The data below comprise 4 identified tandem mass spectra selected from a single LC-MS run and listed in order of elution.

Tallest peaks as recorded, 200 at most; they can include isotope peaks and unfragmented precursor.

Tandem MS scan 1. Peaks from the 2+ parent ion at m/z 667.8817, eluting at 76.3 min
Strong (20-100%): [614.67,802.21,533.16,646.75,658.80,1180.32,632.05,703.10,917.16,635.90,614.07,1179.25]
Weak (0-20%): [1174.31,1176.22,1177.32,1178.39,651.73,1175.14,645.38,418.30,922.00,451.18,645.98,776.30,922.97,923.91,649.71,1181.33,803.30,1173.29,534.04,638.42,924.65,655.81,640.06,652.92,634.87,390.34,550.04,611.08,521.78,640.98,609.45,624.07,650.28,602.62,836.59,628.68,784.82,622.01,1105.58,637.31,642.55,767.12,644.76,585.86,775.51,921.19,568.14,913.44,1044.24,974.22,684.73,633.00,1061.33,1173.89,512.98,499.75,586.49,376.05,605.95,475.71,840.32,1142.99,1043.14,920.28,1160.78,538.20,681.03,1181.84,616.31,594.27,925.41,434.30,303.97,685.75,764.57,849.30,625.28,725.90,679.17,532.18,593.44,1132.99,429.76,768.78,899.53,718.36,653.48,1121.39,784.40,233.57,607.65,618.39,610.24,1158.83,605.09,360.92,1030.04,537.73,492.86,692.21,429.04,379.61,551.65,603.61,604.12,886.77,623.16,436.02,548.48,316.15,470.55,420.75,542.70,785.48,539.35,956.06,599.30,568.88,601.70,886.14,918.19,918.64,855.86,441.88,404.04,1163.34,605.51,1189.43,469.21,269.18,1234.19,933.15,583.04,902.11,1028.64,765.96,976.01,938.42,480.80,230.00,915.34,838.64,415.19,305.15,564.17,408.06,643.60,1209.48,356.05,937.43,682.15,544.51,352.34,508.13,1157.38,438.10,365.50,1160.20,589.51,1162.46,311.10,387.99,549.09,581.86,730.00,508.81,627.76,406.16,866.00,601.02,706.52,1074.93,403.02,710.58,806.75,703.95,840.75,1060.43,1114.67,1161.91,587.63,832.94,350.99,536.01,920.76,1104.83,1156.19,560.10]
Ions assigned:
360.92 y(3)+ +SVR
703.10 y(7)+
802.21 y(8)+ +V
917.16 y(9)+ +D
418.30 b(1)+ +[+304.2071]-L
533.16 b(2)+ +D
632.05 b(3)+ +V
1061.33 b(8)+
614.07 b(3)-H2O+
658.80 prec-H2O++
534.04 b(2)+ M+1
633.00 b(3)+ M+1
703.95 y(7)+ M+1
803.30 y(8)+ M+1
918.19 y(9)+ M+1
Proposed peptide: [+304.2071]-LDVPSGTSVR - highly likely
Molecular formula: C51[13C]7H100N14[15N]2O19; Precursor error: -2.8 ppm; Residues whose order the peaks leave open: P4-T7, V9-R10

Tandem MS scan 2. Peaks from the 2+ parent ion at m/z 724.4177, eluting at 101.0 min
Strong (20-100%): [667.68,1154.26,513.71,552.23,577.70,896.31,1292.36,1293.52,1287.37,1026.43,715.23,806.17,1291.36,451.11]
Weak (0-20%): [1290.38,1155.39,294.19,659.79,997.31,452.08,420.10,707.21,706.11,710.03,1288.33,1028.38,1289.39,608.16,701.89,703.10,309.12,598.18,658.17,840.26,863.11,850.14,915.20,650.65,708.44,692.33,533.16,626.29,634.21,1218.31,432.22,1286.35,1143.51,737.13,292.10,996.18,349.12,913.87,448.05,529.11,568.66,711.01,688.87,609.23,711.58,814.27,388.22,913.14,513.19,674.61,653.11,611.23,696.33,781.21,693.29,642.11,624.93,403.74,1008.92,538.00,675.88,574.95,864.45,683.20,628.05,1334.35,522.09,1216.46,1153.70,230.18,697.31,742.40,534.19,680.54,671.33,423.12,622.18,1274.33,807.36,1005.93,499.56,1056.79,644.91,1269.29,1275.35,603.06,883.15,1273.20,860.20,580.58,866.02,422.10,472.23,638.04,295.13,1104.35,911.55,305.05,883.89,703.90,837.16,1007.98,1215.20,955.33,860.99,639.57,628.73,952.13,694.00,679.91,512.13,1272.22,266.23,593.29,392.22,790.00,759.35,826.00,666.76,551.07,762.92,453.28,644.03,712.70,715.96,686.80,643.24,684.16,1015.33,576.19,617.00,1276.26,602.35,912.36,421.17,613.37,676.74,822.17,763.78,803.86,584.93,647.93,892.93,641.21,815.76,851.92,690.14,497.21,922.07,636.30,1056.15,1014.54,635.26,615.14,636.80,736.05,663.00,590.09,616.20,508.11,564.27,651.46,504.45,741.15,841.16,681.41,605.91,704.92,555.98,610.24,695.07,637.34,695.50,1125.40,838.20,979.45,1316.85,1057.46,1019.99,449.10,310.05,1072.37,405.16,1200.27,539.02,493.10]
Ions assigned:
451.11 y(1)+ +K[+304.2071]
552.23 y(2)+ +T
814.27 y(4)+ +FD
915.20 y(5)+ +T
1028.38 y(6)+ +I
420.10 b(1)+ +[+304.2071]-D
533.16 b(2)+ +I
634.21 b(3)+ +T
781.21 b(4)+ +F
896.31 b(5)+ +D
997.31 b(6)+ +T
715.23 prec-H2O++
421.17 b(1)+ M+1
635.26 b(3)+ M+1
Proposed peptide: [+304.2071]-DITFDTK[+304.2071] - almost certain
Molecular formula: C53[13C]14H108N10[15N]4O20; Precursor error: -0.5 ppm; Residues whose order the peaks leave open: none

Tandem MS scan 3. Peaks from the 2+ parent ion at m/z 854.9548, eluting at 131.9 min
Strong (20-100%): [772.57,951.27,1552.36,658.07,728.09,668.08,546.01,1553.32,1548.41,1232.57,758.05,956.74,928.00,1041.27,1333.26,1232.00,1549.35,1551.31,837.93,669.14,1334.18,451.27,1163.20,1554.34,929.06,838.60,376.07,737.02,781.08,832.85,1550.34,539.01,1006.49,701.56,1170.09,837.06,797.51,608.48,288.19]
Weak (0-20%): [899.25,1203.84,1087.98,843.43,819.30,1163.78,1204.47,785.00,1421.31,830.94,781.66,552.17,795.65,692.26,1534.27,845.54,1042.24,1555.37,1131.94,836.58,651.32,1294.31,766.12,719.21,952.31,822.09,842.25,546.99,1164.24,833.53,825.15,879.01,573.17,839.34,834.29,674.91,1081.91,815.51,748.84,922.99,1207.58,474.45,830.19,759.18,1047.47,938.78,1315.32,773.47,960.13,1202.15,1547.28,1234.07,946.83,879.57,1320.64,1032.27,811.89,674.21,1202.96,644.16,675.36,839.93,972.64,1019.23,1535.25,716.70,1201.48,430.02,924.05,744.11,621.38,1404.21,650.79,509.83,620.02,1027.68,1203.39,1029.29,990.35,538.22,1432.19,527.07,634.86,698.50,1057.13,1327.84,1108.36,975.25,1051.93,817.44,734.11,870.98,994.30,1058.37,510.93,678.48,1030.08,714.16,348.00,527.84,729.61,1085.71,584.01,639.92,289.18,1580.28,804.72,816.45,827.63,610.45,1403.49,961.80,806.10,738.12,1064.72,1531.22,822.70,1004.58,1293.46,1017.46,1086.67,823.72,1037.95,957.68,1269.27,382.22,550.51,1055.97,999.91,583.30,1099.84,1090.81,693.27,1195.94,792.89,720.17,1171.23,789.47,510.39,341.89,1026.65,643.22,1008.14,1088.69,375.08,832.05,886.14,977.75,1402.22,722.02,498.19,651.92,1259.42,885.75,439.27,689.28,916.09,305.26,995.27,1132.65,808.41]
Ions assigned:
546.01 y(4)+
758.05 y(6)+ +PD
1041.27 y(9)+ +IGL
1333.26 y(11)+ +YE
376.07 b(1)+ +[+304.2071]-A
539.01 b(2)+ +Y
668.08 b(3)+ +E
781.08 b(4)+ +I
951.27 b(6)+ +GL
1403.49 b(10)-H2O+
348.00 a(1)+
546.99 y(4)+ M+1
669.14 b(3)+ M+1
759.18 y(6)+ M+1
952.31 b(6)+ M+1
1042.24 y(9)+ M+1
1334.18 y(11)+ M+1
Proposed peptide: [+304.2071]-AYEIGLPDEELR - almost certain
Molecular formula: C70[13C]7H122N16[15N]2O25; Precursor error: -3.1 ppm; Residues whose order the peaks leave open: G5-L6, P7-D8, E9-R12

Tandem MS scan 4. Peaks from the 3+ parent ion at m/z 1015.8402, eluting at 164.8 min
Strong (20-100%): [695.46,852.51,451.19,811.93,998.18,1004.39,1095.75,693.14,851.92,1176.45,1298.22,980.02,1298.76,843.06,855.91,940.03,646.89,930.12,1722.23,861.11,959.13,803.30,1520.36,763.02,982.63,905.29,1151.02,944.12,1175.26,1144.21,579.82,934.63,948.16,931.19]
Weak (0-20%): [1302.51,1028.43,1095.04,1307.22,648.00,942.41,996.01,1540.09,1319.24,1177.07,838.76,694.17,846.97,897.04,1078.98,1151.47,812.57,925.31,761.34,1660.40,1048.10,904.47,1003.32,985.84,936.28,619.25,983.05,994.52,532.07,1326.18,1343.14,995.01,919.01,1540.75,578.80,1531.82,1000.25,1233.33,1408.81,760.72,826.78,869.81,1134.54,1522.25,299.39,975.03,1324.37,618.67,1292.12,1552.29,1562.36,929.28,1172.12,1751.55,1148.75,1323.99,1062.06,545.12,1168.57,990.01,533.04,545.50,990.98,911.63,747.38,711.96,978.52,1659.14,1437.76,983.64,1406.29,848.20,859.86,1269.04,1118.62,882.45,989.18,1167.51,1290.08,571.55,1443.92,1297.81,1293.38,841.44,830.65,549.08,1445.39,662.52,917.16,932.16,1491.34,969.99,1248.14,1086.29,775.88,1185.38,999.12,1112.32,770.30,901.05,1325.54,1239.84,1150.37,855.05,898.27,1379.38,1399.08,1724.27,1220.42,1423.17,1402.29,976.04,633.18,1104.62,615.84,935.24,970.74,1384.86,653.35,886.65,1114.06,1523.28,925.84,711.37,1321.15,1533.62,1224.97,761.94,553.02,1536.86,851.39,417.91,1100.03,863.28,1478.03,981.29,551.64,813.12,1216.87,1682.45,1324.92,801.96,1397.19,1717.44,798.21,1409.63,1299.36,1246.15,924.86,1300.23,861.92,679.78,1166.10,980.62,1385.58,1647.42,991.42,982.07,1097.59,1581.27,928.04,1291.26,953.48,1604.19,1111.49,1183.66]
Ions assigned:
451.19 y(1)+ +K[+304.2071]
693.14 y(3)+ +NQ
763.02 y(10)++
1176.45 y(18)++
695.46 b(3)+ +[+304.2071]-NLY
863.28 b(5)+ +PA
934.63 b(6)+ +A
761.34 b(11)++
811.93 b(12)++ +T
1095.75 b(17)++
1177.07 b(18)++ +Y
1298.22 b(20)++ +NQ
852.51 b(13)-H2O++
694.17 y(3)+ M+1
Proposed peptide: [+304.2071]-NLYPAANDQDDTVSSFFYNQK[+304.2071] - almost certain
Molecular formula: C124[13C]14H203N29[15N]4O44; Precursor error: -0.8 ppm; Residues whose order the peaks leave open: N1-Y3, P4-A5, N7-D11, V13-F17, N19-Q20

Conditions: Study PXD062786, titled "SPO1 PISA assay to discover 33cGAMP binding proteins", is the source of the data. Species: Bacillus phage SPO1. The sample: material: phage-infected cell lysate; extract: soluble protein after heat treatment (PISA); multiplexed conditions: buffer control, 3′3′-cGAMP 200 µM, 3′3′-cGG 200 µM; heat gradient 48–58 °C. Protease: trypsin. Acquired on Orbitrap Eclipse with CID. Low-resolution MS/MS; allow 0.5 m/z on fragment masses.